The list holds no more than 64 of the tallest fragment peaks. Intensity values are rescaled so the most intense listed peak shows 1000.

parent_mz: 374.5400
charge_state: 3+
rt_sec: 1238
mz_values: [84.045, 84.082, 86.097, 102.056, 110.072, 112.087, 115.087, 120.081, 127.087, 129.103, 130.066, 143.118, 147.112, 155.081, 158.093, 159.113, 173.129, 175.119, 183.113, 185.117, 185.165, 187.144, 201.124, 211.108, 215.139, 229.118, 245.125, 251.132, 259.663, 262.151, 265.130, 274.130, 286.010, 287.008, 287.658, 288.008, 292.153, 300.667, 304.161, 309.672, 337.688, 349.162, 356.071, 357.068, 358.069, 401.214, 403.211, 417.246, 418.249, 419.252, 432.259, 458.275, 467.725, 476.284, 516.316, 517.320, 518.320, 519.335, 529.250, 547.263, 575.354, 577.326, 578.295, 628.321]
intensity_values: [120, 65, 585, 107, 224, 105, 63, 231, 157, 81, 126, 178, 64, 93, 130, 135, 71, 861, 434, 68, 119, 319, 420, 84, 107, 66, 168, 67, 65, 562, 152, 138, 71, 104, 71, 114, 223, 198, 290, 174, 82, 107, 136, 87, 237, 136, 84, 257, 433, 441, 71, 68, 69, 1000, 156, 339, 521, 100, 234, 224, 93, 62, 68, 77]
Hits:
1) GPHGPTVTLSR - 99%
Formula: C48H80N16O15; Monoisotopic mass: 1120.5989 Da; Mass error: -0.7 ppm; Cleavages seen: 6 of 10; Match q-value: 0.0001; Source protein: Transcription termination/antitermination protein NusA (nusA, Q0RDS2); Residues: 168-178; Measured neutral mass: 1120.598 Da
Ion assignments: {"86.097": "L/I immonium", "110.072": "H immonium", "112.087": "R-NH3 immonium", "127.087": "a2", "155.081": "b2", "158.093": "y1-NH3", "175.119": "y1", "245.125": "y2-NH3", "262.151": "y2", "265.130": "b6-H2O²⁺", "349.162": "b4", "458.275": "y4-H2O", "476.284": "y4", "529.250": "b6-H2O", "547.263": "b6", "575.354": "y5", "628.321": "b7-H2O"}

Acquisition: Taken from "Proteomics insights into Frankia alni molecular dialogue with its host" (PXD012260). This one is from Frankia alni ACN14a. Recorded for this sample: strain: ACN14a. The enzyme used for digestion was trypsin. The data come from Q Exactive.